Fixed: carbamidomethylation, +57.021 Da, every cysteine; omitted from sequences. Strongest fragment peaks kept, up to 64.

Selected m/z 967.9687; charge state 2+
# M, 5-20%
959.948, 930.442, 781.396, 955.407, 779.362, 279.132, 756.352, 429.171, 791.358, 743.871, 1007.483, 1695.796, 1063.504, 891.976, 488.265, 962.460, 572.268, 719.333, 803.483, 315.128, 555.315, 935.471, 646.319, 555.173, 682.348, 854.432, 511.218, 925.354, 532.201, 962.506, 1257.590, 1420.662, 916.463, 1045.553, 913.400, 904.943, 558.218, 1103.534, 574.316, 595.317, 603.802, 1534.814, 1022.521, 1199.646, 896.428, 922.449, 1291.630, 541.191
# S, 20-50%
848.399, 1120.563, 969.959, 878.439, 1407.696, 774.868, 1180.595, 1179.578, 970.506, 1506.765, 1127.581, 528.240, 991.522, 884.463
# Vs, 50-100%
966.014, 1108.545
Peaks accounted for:
922.449 → y8
1108.545 → y10
1179.578 → y11
1407.696 → y13
1506.765 → y14
315.128 → b3
429.171 → b4
528.240 → b5
756.352 → b7
555.315 → y5-18
511.218 → b5-17
ID: NEANVDLASVFDSITDPK - probable
Formula: C83H131N21O32
Calculated mass: 1933.9269 Da
Precursor mass error: -2.1 ppm
Matched intensity: 20%
Backbone bonds with an ion: 6 of 17
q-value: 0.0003
Measured neutral mass: 1933.923 Da

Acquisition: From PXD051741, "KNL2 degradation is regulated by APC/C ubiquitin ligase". The sample was sourced from Arabidopsis thaliana. Conditions of this sample: extract: IgG bead affinity purification, in-gel tryptic digest. The proteins had been digested by trypsin. Run on maXis.